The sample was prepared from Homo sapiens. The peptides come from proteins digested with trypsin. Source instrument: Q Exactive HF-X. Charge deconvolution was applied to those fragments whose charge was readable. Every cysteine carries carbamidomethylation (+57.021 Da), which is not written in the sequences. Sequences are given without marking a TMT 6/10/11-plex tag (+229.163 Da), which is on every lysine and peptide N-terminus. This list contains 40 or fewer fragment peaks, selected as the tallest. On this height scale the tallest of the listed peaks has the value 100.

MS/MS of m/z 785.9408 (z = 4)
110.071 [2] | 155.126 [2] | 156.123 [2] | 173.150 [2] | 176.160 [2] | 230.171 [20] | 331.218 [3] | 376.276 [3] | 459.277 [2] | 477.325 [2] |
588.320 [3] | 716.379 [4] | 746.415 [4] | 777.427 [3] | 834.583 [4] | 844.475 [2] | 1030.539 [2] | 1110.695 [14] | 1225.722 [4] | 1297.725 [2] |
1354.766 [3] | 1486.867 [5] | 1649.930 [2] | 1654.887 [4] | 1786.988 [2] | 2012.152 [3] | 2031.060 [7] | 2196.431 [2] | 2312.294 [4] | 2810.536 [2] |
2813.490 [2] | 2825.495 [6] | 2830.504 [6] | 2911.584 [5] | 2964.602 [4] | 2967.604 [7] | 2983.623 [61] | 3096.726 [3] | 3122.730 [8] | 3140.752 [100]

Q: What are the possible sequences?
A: TQEQISNVKYHEDFEKTK (prob. 0.99)

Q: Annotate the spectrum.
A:
ion	m/z
imm(H)	110.071
whole tag	230.171
b1	331.218
y1	376.276
b2	459.277
y2	477.325
b3	588.320
b4	716.379
y8++	746.415
y3	834.583
b7	1030.539
y5	1110.695
y6	1225.722
y7	1354.766
b9	1486.867
b10	1649.930
y9	1654.887
b11	1786.988
y10	2012.152
b13	2031.060
y13	2312.294
y17	2810.536
precursor	3140.752

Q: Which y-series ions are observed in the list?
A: y1, y2, y3, y5, y6, y7, y8, y9, y10, y13 and y17.

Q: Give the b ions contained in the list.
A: b1, b2, b3, b4, b7, b9, b10, b11 and b13.

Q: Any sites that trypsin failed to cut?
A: 2 missed, following K9 and K16.